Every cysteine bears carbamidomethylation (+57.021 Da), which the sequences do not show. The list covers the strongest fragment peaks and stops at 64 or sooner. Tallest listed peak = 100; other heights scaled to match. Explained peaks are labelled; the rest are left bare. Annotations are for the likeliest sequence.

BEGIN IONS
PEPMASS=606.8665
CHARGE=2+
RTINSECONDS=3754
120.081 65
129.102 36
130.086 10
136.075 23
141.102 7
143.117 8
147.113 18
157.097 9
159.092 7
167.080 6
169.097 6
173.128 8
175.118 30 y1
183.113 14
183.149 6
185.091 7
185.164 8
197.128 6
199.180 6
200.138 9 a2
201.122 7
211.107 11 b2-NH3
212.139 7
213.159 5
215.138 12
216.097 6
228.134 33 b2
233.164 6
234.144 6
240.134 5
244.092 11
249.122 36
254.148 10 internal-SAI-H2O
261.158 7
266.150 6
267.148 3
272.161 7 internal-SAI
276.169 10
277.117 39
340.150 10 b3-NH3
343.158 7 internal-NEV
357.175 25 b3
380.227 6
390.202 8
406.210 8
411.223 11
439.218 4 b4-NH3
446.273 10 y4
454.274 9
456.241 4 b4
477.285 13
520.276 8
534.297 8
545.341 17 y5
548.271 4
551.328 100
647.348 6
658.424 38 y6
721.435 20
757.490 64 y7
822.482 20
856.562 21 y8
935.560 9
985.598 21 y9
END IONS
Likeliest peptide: LNEVVIVSAIR
P(correct): 99%
PTMs: none
Calculated mass: 1211.7238 Da
Explained intensity: 33%
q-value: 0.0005
Source protein: Acetyl-CoA acetyltransferase, mitochondrial (Acat1, Q8QZT1)

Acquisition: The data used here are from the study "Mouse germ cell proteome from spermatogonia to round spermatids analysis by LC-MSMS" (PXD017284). Species of origin: Mus musculus. Sample conditions: material: male germ cells; fraction: fraction 5. The sample was digested using trypsin. The spectra come from Q Exactive HF, and fragmentation was by HCD.